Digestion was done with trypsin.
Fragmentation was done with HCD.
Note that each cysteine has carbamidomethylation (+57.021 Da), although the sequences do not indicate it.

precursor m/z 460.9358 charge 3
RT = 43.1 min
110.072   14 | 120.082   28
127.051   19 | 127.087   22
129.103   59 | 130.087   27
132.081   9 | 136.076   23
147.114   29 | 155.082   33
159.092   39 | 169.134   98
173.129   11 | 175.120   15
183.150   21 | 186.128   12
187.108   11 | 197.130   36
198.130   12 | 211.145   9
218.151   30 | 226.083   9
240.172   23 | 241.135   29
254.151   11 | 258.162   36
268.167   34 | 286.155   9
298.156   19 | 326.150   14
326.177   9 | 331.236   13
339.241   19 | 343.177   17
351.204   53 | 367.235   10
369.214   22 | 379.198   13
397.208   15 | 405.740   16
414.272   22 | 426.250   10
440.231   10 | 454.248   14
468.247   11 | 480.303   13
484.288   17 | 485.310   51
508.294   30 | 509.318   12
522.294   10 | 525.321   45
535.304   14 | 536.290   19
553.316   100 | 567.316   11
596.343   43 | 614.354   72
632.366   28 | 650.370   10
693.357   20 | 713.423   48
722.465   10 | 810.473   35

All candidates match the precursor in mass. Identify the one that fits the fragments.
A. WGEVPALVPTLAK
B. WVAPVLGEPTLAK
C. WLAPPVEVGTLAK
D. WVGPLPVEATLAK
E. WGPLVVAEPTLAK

Answer D: WVGPLPVEATLAK. Matched ions (b and y): 3 for A, 6 for B, 3 for C, 9 for D and 5 for E.

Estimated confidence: 0.99
Identified fragments: 147.114 y_1, 218.151 y_2, 331.236 y_3, 632.366 y_6, 286.155 b_2, 343.177 b_3, 440.231 b_4, 553.316 b_5, 650.370 b_6, 129.103 y_1-H2O, 130.087 y_1-NH3, 414.272 y_4-H2O, 485.310 y_5-H2O, 614.354 y_6-H2O, 713.423 y_7-H2O, 810.473 y_8-H2O, 405.740 y_8-H2O^2, 535.304 b_5-H2O, 258.162 a_2, 525.321 a_5, 254.151 int(VGP), 268.167 int(GPL), 367.235 int(VGPL), 397.208 int(PVEA), 159.092 immonium W